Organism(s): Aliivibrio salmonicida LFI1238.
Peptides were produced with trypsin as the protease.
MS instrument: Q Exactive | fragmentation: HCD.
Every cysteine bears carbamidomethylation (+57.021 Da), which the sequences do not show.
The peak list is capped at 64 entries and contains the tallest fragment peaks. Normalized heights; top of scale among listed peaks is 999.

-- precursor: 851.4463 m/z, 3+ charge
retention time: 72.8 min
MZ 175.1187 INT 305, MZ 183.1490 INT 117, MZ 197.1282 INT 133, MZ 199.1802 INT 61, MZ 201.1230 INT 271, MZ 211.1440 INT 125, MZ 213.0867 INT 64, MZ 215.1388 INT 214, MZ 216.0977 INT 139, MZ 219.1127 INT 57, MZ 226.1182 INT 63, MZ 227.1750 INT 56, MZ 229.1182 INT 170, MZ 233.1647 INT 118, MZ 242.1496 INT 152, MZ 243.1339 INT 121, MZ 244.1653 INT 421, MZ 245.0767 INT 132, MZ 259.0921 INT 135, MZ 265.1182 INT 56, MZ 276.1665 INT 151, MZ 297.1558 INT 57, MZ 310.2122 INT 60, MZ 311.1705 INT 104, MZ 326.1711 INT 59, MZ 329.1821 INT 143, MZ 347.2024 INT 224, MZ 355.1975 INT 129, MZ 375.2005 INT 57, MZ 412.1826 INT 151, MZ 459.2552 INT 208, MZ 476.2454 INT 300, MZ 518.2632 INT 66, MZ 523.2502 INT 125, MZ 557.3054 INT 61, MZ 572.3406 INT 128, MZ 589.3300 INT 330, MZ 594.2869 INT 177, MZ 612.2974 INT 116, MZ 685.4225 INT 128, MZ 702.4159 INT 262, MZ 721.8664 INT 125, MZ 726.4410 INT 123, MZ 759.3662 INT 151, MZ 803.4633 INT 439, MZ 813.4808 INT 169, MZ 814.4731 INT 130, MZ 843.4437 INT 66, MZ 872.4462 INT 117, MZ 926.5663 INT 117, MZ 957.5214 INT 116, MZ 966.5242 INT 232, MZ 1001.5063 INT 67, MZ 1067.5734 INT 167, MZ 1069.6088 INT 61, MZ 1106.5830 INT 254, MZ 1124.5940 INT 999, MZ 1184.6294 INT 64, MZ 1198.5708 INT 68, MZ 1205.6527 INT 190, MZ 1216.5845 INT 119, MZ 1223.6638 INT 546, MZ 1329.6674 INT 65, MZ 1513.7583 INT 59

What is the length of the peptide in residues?
It contains 24 residues.

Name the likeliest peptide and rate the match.
SIDGPAAFIETNIVGTYTLLEATR 0.99

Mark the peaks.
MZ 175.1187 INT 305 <y1>, MZ 183.1490 INT 117 <unassigned>, MZ 197.1282 INT 133 <internal-TL-H2O>, MZ 199.1802 INT 61 <internal-LL-CO>, MZ 201.1230 INT 271 <b2>, MZ 211.1440 INT 125 <unassigned>, MZ 213.0867 INT 64 <unassigned>, MZ 215.1388 INT 214 <internal-TL>, MZ 216.0977 INT 139 <internal-TN>, MZ 219.1127 INT 57 <internal-AF>, MZ 226.1182 INT 63 <internal-GPA>, MZ 227.1750 INT 56 <internal-LL>, MZ 229.1182 INT 170 <internal-ID>, MZ 233.1647 INT 118 <unassigned>, MZ 242.1496 INT 152 <unassigned>, MZ 243.1339 INT 121 <internal-IE>, MZ 244.1653 INT 421 <unassigned>, MZ 245.0767 INT 132 <unassigned>, MZ 259.0921 INT 135 <unassigned>, MZ 265.1182 INT 56 <internal-TY>, MZ 276.1665 INT 151 <y2>, MZ 297.1558 INT 57 <internal-GPAA>, MZ 310.2122 INT 60 <unassigned>, MZ 311.1705 INT 104 <internal-TNI-H2O>, MZ 326.1711 INT 59 <unassigned>, MZ 329.1821 INT 143 <internal-TNI>, MZ 347.2024 INT 224 <y3>, MZ 355.1975 INT 129 <unassigned>, MZ 375.2005 INT 57 <unassigned>, MZ 412.1826 INT 151 <unassigned>, MZ 459.2552 INT 208 <unassigned>, MZ 476.2454 INT 300 <y4>, MZ 518.2632 INT 66 <unassigned>, MZ 523.2502 INT 125 <b6-H2O>, MZ 557.3054 INT 61 <unassigned>, MZ 572.3406 INT 128 <unassigned>, MZ 589.3300 INT 330 <y5>, MZ 594.2869 INT 177 <b7-H2O>, MZ 612.2974 INT 116 <b7>, MZ 685.4225 INT 128 <unassigned>, MZ 702.4159 INT 262 <y6>, MZ 721.8664 INT 125 <unassigned>, MZ 726.4410 INT 123 <unassigned>, MZ 759.3662 INT 151 <b8>, MZ 803.4633 INT 439 <y7>, MZ 813.4808 INT 169 <unassigned>, MZ 814.4731 INT 130 <unassigned>, MZ 843.4437 INT 66 <unassigned>, MZ 872.4462 INT 117 <b9>, MZ 926.5663 INT 117 <unassigned>, MZ 957.5214 INT 116 <unassigned>, MZ 966.5242 INT 232 <y8>, MZ 1001.5063 INT 67 <unassigned>, MZ 1067.5734 INT 167 <y9>, MZ 1069.6088 INT 61 <unassigned>, MZ 1106.5830 INT 254 <y10-H2O>, MZ 1124.5940 INT 999 <y10>, MZ 1184.6294 INT 64 <unassigned>, MZ 1198.5708 INT 68 <b12-H2O>, MZ 1205.6527 INT 190 <y11-H2O>, MZ 1216.5845 INT 119 <b12>, MZ 1223.6638 INT 546 <y11>, MZ 1329.6674 INT 65 <b13>, MZ 1513.7583 INT 59 <unassigned>

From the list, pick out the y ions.
y1, y2, y3, y4, y5, y6, y7, y8, y9, y10 and y11.

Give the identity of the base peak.
Peak at m/z 1124.5940, assigned y10: the last 10 residues (GTYTLLEATR), charge 1+.